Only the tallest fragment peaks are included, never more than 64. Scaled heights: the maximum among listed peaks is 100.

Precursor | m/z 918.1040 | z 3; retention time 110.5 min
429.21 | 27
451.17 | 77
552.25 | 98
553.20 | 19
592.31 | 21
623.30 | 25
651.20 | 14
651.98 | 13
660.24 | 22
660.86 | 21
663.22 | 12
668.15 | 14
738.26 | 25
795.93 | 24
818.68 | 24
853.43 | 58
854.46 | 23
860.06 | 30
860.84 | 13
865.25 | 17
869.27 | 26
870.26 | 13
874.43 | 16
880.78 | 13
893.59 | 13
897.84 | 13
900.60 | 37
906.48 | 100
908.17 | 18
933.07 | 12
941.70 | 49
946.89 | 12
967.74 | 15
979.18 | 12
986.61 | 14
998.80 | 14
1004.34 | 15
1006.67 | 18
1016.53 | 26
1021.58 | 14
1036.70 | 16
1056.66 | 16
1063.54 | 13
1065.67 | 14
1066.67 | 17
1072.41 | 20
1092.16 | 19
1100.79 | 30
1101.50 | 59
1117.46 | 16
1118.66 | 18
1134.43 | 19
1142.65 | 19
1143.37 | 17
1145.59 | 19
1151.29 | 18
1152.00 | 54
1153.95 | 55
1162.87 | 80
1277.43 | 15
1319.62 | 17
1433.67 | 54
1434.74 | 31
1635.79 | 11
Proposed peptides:
1) [+304.2071]-QYAND[-18.0106]NGVDGEWTYDDATK[+304.2071] (45%)
2) [+304.2071]-QYANDNGVD[-18.0106]GEWTYDDATK[+304.2071] (35%)
3) anything else (20%)
Neutral mass: 2751.290 Da
Ions assigned for the first candidate:
y1: 451.17
y2: 552.25
y2 isotope: 553.20
y3: 623.30
b10++: 660.86
y4: 738.26
b12++: 818.68
y5: 853.43
y5 isotope: 854.46
b13++: 869.27
y13++: 880.78
b14-H2O++: 941.70
y15++: 986.61
b15-H2O++: 998.80
y6: 1016.53
b16++: 1065.67
b17-H2O++: 1092.16
b17++: 1100.79
y7: 1117.46
b18-H2O++: 1142.65
b18++ or y18-H2O++: 1151.29
b12: 1635.79

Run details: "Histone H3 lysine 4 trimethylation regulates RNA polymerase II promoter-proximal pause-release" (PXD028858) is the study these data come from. Organism(s): Mus musculus. Proteolysis: trypsin. Setup: Orbitrap Fusion Lumos, CID. Low-resolution MS/MS; allow 0.5 m/z on fragment masses.